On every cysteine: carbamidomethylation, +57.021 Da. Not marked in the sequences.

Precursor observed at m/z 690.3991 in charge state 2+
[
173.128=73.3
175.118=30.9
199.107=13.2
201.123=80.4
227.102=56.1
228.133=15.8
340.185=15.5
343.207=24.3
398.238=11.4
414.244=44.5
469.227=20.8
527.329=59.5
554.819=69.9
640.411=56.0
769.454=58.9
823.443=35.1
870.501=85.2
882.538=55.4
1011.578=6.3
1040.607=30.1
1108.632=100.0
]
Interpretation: SLAPELEIIAPAR
P(correct): 99%
Chemical formula: C62H106N16O19 | Matched intensity: 81% | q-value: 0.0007 | Order taken from the database: S1-L2, P11-A12
What each peak is: 173.128 = a2, 175.118 = y1, 199.107 = internal PE-CO, 201.123 = b2, 227.102 = internal PE, 340.185 = internal PEL, 343.207 = y3, 414.244 = y4, 469.227 = internal PELE, 527.329 = y5, 554.819 = y10++, 640.411 = y6, 769.454 = y7, 882.538 = y8, 1011.578 = y9, 1108.632 = y10

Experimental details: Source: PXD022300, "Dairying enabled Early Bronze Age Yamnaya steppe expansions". Experimental condition: organism: Homo sapiens; material: dental calculus (ancient). Digestion was done with trypsin. Source instrument: Q Exactive HF.